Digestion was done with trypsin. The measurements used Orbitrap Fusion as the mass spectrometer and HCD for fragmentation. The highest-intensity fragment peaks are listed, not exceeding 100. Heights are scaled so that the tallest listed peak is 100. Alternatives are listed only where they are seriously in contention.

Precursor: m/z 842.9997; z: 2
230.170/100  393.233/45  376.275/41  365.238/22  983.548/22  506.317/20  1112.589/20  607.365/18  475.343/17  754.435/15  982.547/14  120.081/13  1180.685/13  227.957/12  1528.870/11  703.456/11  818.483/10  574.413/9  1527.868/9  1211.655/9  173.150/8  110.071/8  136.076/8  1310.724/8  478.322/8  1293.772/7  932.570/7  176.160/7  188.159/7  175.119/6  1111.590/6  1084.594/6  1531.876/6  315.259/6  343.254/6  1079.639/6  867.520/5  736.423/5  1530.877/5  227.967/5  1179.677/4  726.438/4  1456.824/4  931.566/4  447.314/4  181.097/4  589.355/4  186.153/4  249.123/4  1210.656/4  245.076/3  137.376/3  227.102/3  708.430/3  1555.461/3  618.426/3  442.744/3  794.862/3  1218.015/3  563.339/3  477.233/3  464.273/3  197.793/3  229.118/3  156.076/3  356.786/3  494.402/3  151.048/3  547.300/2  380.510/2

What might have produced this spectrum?
[TMT6plex]-YITFLDEVVK[TMT6plex]
Confidence in the match: secure, 99%

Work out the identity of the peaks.
120.08 -> immonium F, 136.08 -> immonium Y, 229.12 -> int(LD), 230.17 -> whole tag, 245.08 -> int(DE), 249.12 -> int(TF), 365.24 -> a1, 376.28 -> y1, 393.23 -> b1, 475.34 -> y2, 477.23 -> int(TFLD), 478.32 -> a2, 506.32 -> b2, 574.41 -> y3, 589.36 -> b3-H2O, 607.37 -> b3, 703.46 -> y4, 726.44 -> a4, 736.42 -> b4-H2O, 754.44 -> b4, 818.48 -> y5, 867.52 -> b5, 931.57 -> y6, 982.55 -> b6, 1111.59 -> b7, 1179.68 -> y8, 1210.66 -> b8

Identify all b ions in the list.
b1, b2, b3, b4, b5, b6, b7 and b8.

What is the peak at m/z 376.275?
The annotation at m/z 376.275 is y1, which stands for the last residue (K), charge 1+.

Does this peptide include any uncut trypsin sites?
None.

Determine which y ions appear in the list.
y1, y2, y3, y4, y5, y6 and y8.